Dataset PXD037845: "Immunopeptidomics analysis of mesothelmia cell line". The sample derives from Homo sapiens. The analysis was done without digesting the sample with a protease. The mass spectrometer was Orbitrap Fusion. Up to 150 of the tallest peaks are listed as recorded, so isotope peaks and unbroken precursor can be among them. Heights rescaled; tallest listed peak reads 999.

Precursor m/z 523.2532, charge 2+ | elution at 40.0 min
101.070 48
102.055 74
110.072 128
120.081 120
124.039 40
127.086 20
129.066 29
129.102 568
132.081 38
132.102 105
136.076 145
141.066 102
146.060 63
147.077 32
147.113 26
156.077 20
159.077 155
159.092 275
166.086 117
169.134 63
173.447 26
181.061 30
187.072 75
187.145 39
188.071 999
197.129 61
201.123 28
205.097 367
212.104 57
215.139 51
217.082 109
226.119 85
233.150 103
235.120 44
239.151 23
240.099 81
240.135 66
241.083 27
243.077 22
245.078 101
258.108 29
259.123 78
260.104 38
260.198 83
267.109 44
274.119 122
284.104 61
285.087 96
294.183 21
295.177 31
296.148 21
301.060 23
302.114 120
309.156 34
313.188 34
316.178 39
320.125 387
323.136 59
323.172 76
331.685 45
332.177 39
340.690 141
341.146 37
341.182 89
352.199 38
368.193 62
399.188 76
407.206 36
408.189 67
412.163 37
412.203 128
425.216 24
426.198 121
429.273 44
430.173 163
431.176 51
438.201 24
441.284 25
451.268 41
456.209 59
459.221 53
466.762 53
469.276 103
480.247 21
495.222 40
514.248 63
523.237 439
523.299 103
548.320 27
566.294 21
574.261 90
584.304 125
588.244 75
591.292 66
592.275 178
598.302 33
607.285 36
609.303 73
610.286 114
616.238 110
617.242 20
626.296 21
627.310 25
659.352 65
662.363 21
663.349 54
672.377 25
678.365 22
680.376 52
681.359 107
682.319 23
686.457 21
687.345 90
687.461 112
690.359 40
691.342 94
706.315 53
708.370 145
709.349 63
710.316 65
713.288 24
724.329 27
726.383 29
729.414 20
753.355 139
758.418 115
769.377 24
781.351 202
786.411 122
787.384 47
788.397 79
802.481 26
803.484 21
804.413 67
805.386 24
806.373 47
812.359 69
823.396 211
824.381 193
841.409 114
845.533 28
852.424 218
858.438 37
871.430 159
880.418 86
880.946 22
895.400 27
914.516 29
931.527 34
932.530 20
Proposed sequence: QEKGPSVDW
Match probability: 0.99
Modifications: none
Monoisotopic mass: 1044.4876 Da
Precursor error: +4.0 ppm
Intensity explained: 25%
From protein: UTP--glucose-1-phosphate uridylyltransferase (UGP2, Q16851)
Location: 67-75
Precursor neutral mass: 1044.492 Da
Stretches of unproven order: K3-S6
Ion assignments: y2 = 320.125; y1 = 205.097; imm(W) = 159.092; b8-H2O = 823.396; b8-NH3 = 824.381; b7-H2O = 708.370; b8-H2O++ = 412.203; b4-NH3 = 426.198; y2-H2O = 302.114; b6-NH3 = 610.286; b8 = 841.409; int(GPSV) = 341.182; b2-H2O = 240.099; y7 = 788.397; int(PSVD) = 399.188; imm(E) = 102.055; b6-H2O = 609.303; precursor-H2O++ = 514.248; b7-NH3 = 709.349; b3-H2O = 368.193; y8++ = 459.221; a1 = 101.070; b2 = 258.108; b7 = 726.383; b2-NH3 = 241.083; b6 = 627.310; b4-H2O = 425.216
Likely also present: SSSYREAVF, 2+, precursor 523.25. Ions: y1 = 166.086; b6 = 710.316; b7 = 781.351; y7 = 871.430; b8 = 880.418